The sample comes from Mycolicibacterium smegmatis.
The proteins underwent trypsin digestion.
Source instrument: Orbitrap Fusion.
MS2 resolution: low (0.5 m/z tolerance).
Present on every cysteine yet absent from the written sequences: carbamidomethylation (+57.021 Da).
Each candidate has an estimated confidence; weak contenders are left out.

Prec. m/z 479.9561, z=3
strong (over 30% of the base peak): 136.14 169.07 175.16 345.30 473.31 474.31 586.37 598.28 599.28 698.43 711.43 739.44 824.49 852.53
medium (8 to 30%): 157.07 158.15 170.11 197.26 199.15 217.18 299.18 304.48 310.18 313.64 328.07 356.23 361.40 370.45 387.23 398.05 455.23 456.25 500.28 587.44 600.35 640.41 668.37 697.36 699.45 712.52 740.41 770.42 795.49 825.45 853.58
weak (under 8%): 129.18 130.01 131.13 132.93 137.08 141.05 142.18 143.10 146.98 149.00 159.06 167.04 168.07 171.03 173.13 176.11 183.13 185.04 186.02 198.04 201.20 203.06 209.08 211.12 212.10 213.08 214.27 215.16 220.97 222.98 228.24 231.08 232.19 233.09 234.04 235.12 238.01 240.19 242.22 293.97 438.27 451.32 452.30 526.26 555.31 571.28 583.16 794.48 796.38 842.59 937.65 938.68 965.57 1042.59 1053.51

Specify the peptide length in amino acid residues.
Number of residues: 13.

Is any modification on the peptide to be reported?
None.

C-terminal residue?
Arginine, i.e. R.

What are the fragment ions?
175.16 -> y1, 345.30 -> y3, 173.13 -> y3 2+, 473.31 -> y4, 586.37 -> y5, 770.42 -> y7, 526.26 -> y10 2+, 231.08 -> b2, 387.23 -> b3, 500.28 -> b4, 299.18 -> b5 2+, 668.37 -> b6, 739.44 -> b7, 370.45 -> b7 2+, 852.53 -> b8, 965.57 -> b9, 157.07 -> y1-H2O, 158.15 -> y1-NH3, 455.23 -> y4-H2O, 456.25 -> y4-NH3, 361.40 -> b7-H2O 2+, 474.31 -> y4 13C, 587.44 -> y5 13C, 740.41 -> b7 13C, 853.58 -> b8 13C

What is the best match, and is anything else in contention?
TERLPAALIQGLR 99%

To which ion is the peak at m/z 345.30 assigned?
Identity of m/z 345.30: y3 - the last 3 residues (GLR), charge 1+.

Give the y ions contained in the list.
y1, y3, y4, y5, y7 and y10.